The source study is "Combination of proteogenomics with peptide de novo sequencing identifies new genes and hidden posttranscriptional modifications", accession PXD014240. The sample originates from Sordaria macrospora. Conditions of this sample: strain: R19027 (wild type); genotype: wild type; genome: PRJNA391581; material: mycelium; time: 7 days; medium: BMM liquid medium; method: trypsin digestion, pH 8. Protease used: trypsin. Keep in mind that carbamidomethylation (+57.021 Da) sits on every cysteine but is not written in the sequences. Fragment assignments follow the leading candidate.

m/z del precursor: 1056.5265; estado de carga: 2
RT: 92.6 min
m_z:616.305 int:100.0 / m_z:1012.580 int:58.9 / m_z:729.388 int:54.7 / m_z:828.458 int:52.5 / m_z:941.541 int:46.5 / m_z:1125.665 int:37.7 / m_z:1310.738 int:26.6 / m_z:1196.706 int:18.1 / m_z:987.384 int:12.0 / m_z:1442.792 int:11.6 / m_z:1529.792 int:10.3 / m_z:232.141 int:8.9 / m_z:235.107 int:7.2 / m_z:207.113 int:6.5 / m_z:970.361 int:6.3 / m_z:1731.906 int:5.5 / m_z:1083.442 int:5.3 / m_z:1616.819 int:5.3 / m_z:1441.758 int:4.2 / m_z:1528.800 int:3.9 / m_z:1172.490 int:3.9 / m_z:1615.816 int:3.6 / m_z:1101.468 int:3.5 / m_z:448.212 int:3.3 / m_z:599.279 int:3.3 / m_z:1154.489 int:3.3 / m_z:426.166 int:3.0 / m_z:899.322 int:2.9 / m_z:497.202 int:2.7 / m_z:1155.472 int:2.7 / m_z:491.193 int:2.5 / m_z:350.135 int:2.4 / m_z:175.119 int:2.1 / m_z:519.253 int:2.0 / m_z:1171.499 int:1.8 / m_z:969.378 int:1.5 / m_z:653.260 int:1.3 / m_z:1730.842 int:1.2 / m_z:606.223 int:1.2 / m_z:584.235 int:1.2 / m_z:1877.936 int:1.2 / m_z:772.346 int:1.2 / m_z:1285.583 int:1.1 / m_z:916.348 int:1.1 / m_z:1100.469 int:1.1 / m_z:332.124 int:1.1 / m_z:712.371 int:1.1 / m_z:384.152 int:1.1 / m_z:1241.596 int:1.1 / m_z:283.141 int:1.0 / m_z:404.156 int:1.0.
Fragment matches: y1 +R (175.12) | y2 +G (232.14) | y4 +SE (448.21) | y5 +A (519.25) | y6 +P (616.31) | y7 +L (729.39) | y8 +V (828.46) | y9 +I (941.54) | y10 +A (1012.58) | y11 +L (1125.67) | y12 +A (1196.71) | y13 +N (1310.74) | y15 +SM (1528.80) | y18 +FDS (1877.94) | b2 +AY (235.11) | b4 +FD (497.20) | b5 +S (584.24) | b8 +SMN (916.35) | b9 +A (987.38) | b10 +L (1100.47) | b11 +A (1171.50) | y6-NH3 (599.28) | y7-NH3 (712.37) | b6-H2O (653.26) | b8-NH3 (899.32) | b9-H2O (969.38) | b9-NH3 (970.36) | b10-NH3 (1083.44) | b11-NH3 (1154.49) | a2 (207.11) | internal-FDS-H2O (332.12) | internal-FDS (350.14) | internal-SMNA (404.16) | internal-YFD (426.17)
Assignment: AYFDSSMNALAIVLPASEGR (confidence 0.98)
Mods: none
Molecular formula: C93H146N24O30S
Calculated monoisotopic mass: 2111.0357 Da
Precursor error: +1.3 ppm
Cleavages seen: 15 of 19
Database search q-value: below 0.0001
Neutral mass: 2111.038 Da
Residues whose order the peaks leave open: A1-Y2, F3-D4, S6-M7, S17-E18